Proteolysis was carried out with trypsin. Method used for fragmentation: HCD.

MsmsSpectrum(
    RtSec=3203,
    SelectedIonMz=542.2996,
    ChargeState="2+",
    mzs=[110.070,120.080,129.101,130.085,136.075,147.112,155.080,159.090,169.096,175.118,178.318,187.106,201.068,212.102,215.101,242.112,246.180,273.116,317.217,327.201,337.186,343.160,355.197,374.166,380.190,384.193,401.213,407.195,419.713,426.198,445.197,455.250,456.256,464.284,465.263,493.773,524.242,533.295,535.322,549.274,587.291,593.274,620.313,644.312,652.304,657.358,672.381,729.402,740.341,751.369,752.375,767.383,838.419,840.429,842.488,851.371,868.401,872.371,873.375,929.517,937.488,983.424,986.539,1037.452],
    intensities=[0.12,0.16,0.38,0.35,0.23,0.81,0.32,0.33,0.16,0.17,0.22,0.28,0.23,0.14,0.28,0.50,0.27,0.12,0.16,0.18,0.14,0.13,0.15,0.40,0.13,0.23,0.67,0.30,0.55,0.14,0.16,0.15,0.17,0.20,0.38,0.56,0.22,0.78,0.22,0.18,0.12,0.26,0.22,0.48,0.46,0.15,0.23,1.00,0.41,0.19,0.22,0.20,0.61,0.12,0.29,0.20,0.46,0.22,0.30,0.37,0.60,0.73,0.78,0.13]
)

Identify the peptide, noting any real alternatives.
#1 PGSLGHAFAVK (prob. 99%)

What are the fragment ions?
110.070,H immonium
120.080,F immonium
129.101,y1-H2O
130.085,y1-NH3
147.112,y1
155.080,b2
242.112,b3
246.180,y2
317.217,y3
327.201,a4
337.186,b4-H2O
355.197,b4
384.193,b8++
419.713,b9++
456.256,y9-H2O++
464.284,y4
465.263,y9++
493.773,y10++
533.295,prec-H2O++
535.322,y5
549.274,b6
620.313,b7
672.381,y6
729.402,y7
767.383,b8
838.419,b9
842.488,y8
929.517,y9
937.488,b10
986.539,y10

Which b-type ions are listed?
b2, b3, b4, b6, b7, b8, b9 and b10.